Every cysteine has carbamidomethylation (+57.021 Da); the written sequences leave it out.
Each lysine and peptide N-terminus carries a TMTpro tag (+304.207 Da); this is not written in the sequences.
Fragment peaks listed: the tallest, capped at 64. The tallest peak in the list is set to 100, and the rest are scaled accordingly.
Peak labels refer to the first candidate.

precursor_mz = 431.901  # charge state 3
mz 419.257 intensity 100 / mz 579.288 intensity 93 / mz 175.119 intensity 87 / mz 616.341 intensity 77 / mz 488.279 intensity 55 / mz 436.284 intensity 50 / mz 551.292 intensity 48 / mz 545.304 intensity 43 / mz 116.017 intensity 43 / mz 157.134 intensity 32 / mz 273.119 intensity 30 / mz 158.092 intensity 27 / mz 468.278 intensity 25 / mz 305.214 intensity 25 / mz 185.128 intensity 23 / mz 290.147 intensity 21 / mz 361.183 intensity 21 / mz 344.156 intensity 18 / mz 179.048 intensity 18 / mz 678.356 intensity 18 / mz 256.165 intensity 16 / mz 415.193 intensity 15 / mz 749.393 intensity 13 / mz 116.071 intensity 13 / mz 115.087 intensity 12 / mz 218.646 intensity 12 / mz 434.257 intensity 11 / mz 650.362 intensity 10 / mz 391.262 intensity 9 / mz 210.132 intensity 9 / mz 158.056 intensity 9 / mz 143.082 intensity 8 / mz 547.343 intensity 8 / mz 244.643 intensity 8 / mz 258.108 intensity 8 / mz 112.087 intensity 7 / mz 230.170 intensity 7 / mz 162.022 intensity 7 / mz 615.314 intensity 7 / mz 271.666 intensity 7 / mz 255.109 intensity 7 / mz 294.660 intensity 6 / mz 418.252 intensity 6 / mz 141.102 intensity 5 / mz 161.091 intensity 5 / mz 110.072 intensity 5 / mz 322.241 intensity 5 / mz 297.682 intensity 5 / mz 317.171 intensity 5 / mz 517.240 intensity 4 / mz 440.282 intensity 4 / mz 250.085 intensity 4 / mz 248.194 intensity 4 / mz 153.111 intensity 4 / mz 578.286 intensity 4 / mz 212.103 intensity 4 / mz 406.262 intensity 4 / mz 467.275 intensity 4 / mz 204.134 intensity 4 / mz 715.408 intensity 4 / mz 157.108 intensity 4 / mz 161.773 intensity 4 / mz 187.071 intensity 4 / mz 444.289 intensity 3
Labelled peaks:
  175.119 y1+ +R
  290.147 y2+ +D
  361.183 y3+ +A
  545.304 y5+ +IA
  616.341 y6+ +A
  715.408 y7+ +V
  419.257 b1+ +N
  579.288 b2+ +C
  678.356 b3+ +V
  749.393 b4+ +A
  157.108 y1-H2O+
  158.092 y1-NH3+
  273.119 y2-NH3+
  344.156 y3-NH3+
  415.193 y4-NH3+
  391.262 a1+
  551.292 a2+
  650.362 a3+
  115.087 internal AA-CO
  143.082 internal AA
  157.134 internal AI-CO
  185.128 internal AI
  187.071 internal AD
  256.165 internal AIA
  258.108 internal AAD
  112.087 R-NH3 immonium
  305.214 intact tag
Assignment: NCVAIAADR, 0.99
Mods: only the fixed ones
Chemical formula: C47[13C]7H93N15[15N]2O17S
Calculated monoisotopic mass: 1292.6832 Da
Matched intensity: 67%
Bond coverage: 7 of 8
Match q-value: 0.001
From protein: Proteasome subunit beta type-3 (PSMB3, P49720)
Location: 18-26
Measured neutral mass: 1292.681 Da
Order not fixed by the main ion series: I5-A6

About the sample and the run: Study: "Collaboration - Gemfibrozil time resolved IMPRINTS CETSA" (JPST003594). Sampled organism(s): Homo sapiens. Conditions of this sample: strain: PC3; fraction: 5. For digestion, trypsin was used. Instrument = Q Exactive; fragmentation = HCD.